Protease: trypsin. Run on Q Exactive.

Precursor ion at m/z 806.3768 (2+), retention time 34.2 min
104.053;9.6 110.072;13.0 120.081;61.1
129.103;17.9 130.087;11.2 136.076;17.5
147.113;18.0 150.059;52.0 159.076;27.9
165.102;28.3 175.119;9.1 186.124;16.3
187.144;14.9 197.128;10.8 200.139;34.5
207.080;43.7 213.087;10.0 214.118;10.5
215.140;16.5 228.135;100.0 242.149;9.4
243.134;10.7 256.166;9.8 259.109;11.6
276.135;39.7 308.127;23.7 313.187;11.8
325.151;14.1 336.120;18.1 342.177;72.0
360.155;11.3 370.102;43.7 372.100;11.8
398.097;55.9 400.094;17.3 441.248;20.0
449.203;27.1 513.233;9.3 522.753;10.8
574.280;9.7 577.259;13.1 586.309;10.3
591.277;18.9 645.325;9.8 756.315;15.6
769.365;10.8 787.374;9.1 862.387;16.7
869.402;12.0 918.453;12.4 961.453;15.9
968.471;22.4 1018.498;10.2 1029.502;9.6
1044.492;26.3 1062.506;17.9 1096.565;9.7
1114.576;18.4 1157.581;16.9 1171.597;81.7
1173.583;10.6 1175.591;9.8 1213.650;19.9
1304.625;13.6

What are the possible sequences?
FQYGQHTVTIETGM
Confidence in the match: 99%

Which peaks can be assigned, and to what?
104.053 → immonium M
110.072 → immonium H
120.081 → immonium F
136.076 → immonium Y
150.059 → y1
207.080 → y2
259.109 → b2-NH3
276.135 → b2
308.127 → y3
522.753 → b9-H2O^2
862.387 → b7
961.453 → b8
1044.492 → b9-H2O
1062.506 → b9
1157.581 → b10-H2O
1175.591 → b10
1304.625 → b11

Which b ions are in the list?
b2, b7, b8, b9, b10 and b11.

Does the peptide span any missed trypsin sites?
No, none.

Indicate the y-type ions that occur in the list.
y1, y2 and y3.